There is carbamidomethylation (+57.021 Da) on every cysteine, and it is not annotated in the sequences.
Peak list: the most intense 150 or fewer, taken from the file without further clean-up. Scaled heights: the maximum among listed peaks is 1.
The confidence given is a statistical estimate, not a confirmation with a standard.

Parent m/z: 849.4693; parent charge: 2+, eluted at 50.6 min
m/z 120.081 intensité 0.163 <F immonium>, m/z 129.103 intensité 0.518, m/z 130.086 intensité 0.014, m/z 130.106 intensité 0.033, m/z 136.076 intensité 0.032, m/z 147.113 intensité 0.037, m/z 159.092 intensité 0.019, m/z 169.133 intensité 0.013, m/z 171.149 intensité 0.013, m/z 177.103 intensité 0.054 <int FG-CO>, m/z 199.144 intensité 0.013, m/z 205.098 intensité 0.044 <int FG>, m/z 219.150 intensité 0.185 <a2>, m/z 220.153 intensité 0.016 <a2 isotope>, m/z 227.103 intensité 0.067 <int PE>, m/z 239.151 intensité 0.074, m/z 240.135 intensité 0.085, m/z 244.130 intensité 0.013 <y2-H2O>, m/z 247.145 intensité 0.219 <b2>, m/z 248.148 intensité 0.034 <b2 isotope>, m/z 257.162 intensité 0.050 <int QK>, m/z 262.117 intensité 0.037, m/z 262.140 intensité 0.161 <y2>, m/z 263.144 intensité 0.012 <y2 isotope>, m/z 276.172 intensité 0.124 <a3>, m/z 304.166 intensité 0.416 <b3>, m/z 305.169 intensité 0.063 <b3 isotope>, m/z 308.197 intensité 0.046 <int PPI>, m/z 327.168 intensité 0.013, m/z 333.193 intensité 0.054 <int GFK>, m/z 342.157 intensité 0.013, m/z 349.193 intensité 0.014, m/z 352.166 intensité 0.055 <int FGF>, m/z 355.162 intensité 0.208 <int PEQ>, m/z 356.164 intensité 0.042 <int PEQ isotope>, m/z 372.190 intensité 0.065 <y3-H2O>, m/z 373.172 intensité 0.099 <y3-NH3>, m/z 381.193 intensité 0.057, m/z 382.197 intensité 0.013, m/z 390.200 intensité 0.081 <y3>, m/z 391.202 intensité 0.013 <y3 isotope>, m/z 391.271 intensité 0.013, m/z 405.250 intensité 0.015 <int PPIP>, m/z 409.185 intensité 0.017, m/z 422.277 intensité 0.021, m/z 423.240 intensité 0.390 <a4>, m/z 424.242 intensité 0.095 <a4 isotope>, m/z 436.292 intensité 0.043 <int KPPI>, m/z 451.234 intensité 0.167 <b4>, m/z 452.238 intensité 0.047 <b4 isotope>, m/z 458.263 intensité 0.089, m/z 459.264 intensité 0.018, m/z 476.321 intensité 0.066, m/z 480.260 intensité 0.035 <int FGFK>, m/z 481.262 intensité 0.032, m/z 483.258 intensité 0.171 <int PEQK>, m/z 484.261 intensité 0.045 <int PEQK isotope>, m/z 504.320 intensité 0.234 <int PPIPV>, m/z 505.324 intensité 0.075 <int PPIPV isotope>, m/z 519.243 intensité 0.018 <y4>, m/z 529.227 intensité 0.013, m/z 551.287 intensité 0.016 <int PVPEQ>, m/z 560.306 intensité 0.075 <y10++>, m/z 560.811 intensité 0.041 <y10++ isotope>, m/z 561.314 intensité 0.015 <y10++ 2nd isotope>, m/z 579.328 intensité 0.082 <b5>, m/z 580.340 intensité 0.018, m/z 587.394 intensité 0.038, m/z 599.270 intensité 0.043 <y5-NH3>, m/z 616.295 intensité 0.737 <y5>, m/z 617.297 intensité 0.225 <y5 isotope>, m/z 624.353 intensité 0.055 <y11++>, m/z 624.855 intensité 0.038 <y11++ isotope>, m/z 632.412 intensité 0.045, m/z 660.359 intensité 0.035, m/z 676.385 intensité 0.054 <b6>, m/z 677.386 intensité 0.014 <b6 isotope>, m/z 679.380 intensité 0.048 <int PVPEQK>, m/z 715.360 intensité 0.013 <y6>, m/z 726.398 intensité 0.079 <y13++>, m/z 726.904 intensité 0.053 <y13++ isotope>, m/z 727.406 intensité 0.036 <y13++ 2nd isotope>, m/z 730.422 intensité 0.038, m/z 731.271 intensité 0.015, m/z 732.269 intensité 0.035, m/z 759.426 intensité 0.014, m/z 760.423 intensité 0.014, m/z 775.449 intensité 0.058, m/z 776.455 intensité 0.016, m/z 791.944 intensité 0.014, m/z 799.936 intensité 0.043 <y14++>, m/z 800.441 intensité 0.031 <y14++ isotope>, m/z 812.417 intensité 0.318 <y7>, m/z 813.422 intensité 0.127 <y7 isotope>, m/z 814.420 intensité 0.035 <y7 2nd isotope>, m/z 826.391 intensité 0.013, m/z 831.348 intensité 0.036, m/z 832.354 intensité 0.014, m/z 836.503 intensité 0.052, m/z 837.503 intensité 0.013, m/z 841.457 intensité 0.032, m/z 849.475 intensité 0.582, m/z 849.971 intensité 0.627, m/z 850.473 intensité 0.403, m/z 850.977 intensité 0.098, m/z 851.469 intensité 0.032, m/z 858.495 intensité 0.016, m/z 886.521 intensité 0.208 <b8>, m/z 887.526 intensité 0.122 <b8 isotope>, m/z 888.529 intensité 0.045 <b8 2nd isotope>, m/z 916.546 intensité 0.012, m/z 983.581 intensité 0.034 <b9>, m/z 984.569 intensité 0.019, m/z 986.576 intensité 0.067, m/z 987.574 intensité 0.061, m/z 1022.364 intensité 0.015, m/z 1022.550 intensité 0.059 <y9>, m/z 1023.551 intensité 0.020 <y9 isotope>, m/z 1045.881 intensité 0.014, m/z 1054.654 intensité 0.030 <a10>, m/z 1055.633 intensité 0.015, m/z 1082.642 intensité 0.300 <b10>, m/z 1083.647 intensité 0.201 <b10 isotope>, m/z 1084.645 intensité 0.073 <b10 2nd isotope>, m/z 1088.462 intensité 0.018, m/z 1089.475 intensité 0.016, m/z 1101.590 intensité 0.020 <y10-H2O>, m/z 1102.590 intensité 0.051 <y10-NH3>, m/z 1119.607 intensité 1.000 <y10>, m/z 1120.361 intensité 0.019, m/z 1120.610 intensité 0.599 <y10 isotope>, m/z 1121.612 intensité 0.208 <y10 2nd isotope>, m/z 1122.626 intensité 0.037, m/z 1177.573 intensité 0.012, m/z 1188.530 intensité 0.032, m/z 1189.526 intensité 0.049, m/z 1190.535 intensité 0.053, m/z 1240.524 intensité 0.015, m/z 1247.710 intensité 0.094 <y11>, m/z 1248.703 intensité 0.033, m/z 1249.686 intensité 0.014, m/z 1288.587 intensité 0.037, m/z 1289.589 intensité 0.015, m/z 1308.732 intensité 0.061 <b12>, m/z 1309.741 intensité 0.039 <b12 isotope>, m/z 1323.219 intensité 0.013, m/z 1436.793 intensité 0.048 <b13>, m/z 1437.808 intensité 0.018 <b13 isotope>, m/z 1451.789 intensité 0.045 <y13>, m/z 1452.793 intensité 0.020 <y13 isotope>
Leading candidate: VFGFKPPIPVPEQKD
How sure: 0.99
Monoisotopic mass: 1696.9188 Da
Precursor error: +3.1 ppm
Backbone bonds with an ion: 12 of 14
Protein: Glucose 1,6-bisphosphate synthase (PGM2L1, Q6PCE3)

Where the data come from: The sample originates from Homo sapiens. Fragment ions were generated by HCD.